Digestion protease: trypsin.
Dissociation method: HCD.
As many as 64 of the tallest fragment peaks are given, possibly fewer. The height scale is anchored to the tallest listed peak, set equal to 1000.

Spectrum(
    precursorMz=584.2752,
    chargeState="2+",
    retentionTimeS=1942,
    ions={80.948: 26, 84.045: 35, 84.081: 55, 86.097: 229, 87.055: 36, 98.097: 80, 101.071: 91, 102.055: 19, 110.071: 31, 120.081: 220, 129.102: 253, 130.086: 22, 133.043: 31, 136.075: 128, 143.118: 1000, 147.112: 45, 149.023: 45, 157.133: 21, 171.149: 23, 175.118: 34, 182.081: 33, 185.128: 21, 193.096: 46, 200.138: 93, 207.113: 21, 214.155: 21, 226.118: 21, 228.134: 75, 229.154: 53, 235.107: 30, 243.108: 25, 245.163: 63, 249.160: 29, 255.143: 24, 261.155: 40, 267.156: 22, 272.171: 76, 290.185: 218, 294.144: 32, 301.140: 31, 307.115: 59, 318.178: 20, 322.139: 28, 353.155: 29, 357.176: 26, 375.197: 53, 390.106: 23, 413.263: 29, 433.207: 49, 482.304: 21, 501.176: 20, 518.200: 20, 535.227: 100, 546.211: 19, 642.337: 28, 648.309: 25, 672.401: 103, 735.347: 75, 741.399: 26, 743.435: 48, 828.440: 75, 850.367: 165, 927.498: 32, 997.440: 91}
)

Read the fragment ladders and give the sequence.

Precursor at m/z 584.2752 and 2+, hence neutral mass 1166.536 Da.

y ions in order from the C-terminus, measured from water plus a proton (19.018):
y1 147.112: +128.094 = K
y2 261.155: +114.043 = N
y3 375.197: +114.042 = N
y4 535.227: +160.030 = C(+57.02)
y5 648.309: +113.082 = L/I
y6 735.347: +87.038 = S
y7 850.367: +115.020 = D
y8 997.440: +147.073 = F
Between the last y ion and the whole peptide (MH+): 170.10 = L/I with the terminal +57.02

Take a proton (1.007) as the start and read the b series from the N-terminus:
b? 318.178: +317.171 = residues not identified by this step
b? 433.207: +115.029 = D

The peptide (cam)-LFDSIC(cam)NNK is the match, with a theoretical mass of 1166.539 Da. Caveat: nothing in these steps tells L from I.

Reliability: 90%
Assigned peaks: {"147.11": "y1", "261.16": "y2", "375.20": "y3", "535.23": "y4", "648.31": "y5", "735.35": "y6", "850.37": "y7", "997.44": "y8", "318.18": "b2", "433.21": "b3", "129.10": "y1-H2O", "130.09": "y1-NH3", "518.20": "y4-NH3", "143.12": "a1", "290.19": "a2", "84.08": "immonium K-NH3", "86.10": "immonium L/I", "87.06": "immonium N", "120.08": "immonium F", "133.04": "immonium C(cam)"}